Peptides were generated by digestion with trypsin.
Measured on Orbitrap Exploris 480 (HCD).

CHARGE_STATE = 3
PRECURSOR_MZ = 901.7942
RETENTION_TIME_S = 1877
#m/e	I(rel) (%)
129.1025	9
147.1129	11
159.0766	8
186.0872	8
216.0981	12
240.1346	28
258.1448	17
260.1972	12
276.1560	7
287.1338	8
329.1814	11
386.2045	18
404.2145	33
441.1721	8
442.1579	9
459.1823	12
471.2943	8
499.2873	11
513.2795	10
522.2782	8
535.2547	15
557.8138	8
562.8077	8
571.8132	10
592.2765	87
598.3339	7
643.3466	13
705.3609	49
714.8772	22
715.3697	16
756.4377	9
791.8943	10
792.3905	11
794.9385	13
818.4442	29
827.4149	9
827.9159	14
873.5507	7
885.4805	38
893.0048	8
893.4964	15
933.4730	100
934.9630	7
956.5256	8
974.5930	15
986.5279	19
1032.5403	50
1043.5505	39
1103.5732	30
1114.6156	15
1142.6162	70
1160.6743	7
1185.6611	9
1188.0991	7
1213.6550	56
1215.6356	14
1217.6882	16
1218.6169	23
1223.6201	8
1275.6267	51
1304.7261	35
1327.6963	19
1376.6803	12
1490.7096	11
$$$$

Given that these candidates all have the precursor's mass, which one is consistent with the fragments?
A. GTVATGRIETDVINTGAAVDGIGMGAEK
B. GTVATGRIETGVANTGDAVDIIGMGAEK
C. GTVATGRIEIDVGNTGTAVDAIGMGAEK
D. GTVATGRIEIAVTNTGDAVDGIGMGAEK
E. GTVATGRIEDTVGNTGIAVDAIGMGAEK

Best fit: B
Matched b and y ions stand at 15 for A, 29 for B, 14 for C, 14 for D and 14 for E.

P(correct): 99%
Fragment annotation:
147.1129 y1
276.1560 y2
404.2145 y4
535.2547 y5
592.2765 y6
705.3609 y7
818.4442 y8
933.4730 y9
1032.5403 y10
1103.5732 y11
1275.6267 y13
1376.6803 y14
1490.7096 y15
1188.0991 y24++
1223.6201 y25++
159.0766 b2
258.1448 b3
329.1814 b4
643.3466 b7
756.4377 b8
885.4805 b9
986.5279 b10
1043.5505 b11
522.2782 b11++
1142.6162 b12
571.8132 b12++
1213.6550 b13
1327.6963 b14
714.8772 b15++
129.1025 y1-H2O
386.2045 y4-H2O
240.1346 b3-H2O
562.8077 b12-H2O++
791.8943 b17-H2O++
792.3905 b17-NH3++
827.4149 b18-H2O++
934.9630 b20-NH3++
1114.6156 a12
1185.6611 a13
186.0872 int AN
216.0981 int NT
287.1338 int ANT
827.9159 b18-H2O++ 13C
Probable second peptide in the scan: LTGNISGWTSAKDVILK (2+), giving y2 260.1972, b5 499.2873, y9 974.5930, y10 1160.6743, y11 1217.6882, y12 1304.7261